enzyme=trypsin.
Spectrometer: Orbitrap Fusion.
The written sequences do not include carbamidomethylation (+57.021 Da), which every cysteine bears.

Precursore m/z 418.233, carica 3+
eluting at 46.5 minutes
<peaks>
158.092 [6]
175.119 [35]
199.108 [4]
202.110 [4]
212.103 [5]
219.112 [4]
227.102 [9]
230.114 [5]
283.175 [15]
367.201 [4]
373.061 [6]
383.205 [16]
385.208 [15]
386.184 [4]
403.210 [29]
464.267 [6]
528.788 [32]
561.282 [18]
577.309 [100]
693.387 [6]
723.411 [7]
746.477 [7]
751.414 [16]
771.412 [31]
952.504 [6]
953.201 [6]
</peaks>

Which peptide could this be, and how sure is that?
VPERPISAPMR (very high)

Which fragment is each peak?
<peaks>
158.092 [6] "y1-NH3"
175.119 [35] "y1"
199.108 [4] "internal PE-CO"
202.110 [4] "y3^2"
212.103 [5] "n/a"
219.112 [4] "n/a"
227.102 [9] "internal PE"
230.114 [5] "n/a"
283.175 [15] "n/a"
367.201 [4] "n/a"
373.061 [6] "n/a"
383.205 [16] "internal PER"
385.208 [15] "y10^3"
386.184 [4] "y3-NH3"
403.210 [29] "y3"
464.267 [6] "y8^2"
528.788 [32] "y9^2"
561.282 [18] "y5"
577.309 [100] "y10^2"
693.387 [6] "n/a"
723.411 [7] "n/a"
746.477 [7] "n/a"
751.414 [16] "n/a"
771.412 [31] "y7"
952.504 [6] "n/a"
953.201 [6] "n/a"
</peaks>